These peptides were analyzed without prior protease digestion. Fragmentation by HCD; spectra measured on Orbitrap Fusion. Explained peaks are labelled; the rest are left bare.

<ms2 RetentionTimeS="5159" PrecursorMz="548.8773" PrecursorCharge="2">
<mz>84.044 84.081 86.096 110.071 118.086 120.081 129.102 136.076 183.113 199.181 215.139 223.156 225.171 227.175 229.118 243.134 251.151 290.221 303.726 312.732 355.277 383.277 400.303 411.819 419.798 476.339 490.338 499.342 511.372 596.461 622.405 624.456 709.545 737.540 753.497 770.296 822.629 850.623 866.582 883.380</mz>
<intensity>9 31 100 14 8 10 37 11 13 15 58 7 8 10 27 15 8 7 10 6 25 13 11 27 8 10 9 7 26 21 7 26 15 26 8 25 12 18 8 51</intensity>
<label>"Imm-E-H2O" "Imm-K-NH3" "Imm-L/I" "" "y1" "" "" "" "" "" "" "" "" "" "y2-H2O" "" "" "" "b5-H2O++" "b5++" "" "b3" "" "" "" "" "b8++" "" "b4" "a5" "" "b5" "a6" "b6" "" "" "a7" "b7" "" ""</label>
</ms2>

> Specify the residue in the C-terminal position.
Valine (V).

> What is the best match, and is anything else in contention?
RLLKILLEV, 0.98

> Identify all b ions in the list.
b3, b4, b5, b6, b7 and b8.

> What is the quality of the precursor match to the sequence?
Calculation gives m/z 548.8763, hence an error of +1.9 ppm.